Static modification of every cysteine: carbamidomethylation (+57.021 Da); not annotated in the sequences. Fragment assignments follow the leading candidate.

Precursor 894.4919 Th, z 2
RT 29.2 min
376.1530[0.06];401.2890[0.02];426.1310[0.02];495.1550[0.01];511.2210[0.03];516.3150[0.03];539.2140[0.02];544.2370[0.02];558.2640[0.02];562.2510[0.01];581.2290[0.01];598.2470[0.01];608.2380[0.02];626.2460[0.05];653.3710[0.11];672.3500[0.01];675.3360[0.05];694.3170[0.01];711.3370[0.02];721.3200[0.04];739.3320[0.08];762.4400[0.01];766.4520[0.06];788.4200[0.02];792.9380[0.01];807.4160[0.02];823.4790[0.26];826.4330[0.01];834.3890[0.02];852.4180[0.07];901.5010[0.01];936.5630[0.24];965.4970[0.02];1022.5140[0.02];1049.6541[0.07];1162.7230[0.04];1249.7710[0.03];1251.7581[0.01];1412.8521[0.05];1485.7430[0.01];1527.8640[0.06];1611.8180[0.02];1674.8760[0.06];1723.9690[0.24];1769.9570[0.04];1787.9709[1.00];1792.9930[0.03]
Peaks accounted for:
y3 +IIR	401.2890
y4 +D	516.3150
y5 +H	653.3710
y6 +I	766.4520
y7 +G	823.4790
y8 +L	936.5630
y9 +L	1049.6541
y10 +L	1162.7230
y11 +S	1249.7710
y12 +Y	1412.8521
y13 +D	1527.8640
y14 +M(+15.99)	1674.8760
b3 +IM(+15.99)D	376.1530
b4 +Y	539.2140
b5 +S	626.2460
b6 +L	739.3320
b7 +L	852.4180
b8 +L	965.4970
b9 +G	1022.5140
b5-64	562.2510
b5-18	608.2380
b6-64	675.3360
b6-18	721.3200
b7-64	788.4200
b8-64	901.5010
a4	511.2210
a6	711.3370
parent	1787.9709
internal-M(+15.99)DY	426.1310
Candidate: IM(+15.99)DYSLLLGIHDIIR
ID confidence: firm, 99%
Chemical formula: C81H134N20O23S
Calculated mass: 1786.9651 Da
Precursor mass error: +2.3 ppm
Intensity explained: 83%
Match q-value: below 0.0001
Species: Mus musculus
Order taken from the database: I13-R15

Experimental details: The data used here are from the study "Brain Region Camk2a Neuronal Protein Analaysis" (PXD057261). Taxon: Mus musculus. Recorded for this sample: extract: BONCAT-labelled protein enrichment (DBCO beads). Digestion protease: trypsin. Spectra from timsTOF Pro.